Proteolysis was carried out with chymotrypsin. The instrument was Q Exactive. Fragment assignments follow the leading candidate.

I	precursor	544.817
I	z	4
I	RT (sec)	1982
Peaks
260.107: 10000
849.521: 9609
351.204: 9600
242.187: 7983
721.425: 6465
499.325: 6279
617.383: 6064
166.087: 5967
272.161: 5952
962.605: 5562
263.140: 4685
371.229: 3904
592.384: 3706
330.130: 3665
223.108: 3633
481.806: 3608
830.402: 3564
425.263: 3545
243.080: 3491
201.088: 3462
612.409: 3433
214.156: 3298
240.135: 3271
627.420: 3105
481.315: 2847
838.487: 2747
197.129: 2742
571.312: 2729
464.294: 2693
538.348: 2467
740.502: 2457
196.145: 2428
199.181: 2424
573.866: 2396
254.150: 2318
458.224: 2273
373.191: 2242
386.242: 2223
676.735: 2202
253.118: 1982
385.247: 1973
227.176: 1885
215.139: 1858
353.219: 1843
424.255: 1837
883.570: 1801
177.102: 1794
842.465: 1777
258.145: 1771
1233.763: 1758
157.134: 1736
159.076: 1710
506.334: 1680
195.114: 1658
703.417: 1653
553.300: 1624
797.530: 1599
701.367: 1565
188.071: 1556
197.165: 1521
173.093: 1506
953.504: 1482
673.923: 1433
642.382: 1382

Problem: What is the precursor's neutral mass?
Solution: 2175.239 Da, from (m/z − 1.00728) × 4.

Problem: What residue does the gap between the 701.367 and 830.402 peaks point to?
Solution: The gap is 129.035, which matches glutamate (E), residue mass 129.043.

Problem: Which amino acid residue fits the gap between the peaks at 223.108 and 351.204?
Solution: Gap 128.096: lysine (K), residue mass 128.095.

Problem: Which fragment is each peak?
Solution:
- 260.11: b2
- 849.52: y7
- 351.20: y3
- 242.19: internal IK
- 721.43: y6
- 499.33: internal IKEK
- 617.38: y11++
- 166.09: y1
- 272.16: internal ISA
- 962.61: y8
- 371.23: internal IKE
- 592.38: y5
- 330.13: internal AEE
- 223.11: y2
- 481.81: y8++
- 830.40: b7
- 425.26: y7++
- 243.08: b2-NH3
- 201.09: internal AE
- 240.14: internal KE-H2O
- 838.49: y15++
- 538.35: y9++
- 199.18: internal II-CO
- 573.87: y10++
- 254.15: internal ISA-H2O
- 458.22: internal KAEE
- 373.19: b3
- 386.24: internal KEK
- 385.25: internal ISAI
- 227.18: internal II
- 353.22: internal IKE-H2O
- 258.15: internal KE
- 1233.76: y11
- 159.08: internal SA
- 703.42: y6-H2O
- 701.37: b6
- 173.09: internal AE-CO
- 673.92: y12++

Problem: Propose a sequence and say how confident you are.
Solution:
1. MQIKAEEISAIIKEKIKGF: 0.99

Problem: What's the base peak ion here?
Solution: m/z 260.107 is due to b2, that is, the first 2 residues (MQ), charge 1+.